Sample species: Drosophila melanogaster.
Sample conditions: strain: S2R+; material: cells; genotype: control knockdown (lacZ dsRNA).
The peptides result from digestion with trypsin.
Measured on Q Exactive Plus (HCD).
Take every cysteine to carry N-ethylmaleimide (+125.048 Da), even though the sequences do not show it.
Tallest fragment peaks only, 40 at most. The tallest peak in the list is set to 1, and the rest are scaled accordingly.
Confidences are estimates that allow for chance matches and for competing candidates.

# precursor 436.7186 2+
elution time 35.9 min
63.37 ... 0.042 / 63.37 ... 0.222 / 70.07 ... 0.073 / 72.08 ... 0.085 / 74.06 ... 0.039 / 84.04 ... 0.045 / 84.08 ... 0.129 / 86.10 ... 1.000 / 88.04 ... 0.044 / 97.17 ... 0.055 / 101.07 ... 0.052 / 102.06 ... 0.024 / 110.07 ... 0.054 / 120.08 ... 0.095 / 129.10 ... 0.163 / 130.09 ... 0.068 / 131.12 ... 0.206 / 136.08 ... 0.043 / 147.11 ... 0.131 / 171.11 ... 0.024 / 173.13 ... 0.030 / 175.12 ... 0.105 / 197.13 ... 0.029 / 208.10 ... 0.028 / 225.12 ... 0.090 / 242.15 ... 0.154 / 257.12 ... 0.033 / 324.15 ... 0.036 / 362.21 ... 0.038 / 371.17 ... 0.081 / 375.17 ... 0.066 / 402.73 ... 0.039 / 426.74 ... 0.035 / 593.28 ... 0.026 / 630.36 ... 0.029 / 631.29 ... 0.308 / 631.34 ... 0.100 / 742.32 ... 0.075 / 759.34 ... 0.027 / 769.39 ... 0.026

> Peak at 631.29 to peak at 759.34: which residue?
Gap: 128.05 | Match: glutamine (Q) | Residue mass: 128.06

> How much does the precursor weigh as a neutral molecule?
Mass (neutral) 871.423 Da, computed as (m/z − 1.00728) × 2.

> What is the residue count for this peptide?
Number of residues: 7.

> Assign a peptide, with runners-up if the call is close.
LQGAQCK (0.95)

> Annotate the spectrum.
86.10 immonium L/I | 631.29 y5 | 129.10 y1-H2O | 242.15 b2 | 147.11 y1 | 84.08 immonium K-NH3 | 225.12 b2-NH3 | 742.32 y6-NH3 | 130.09 y1-NH3 | 375.17 y2 | 101.07 immonium Q | 84.04 immonium Q-NH3 | 257.12 internal QGA | 759.34 y6

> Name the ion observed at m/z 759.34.
The annotation at m/z 759.34 is y6, which stands for the last 6 residues (QGAQCK), charge 1+.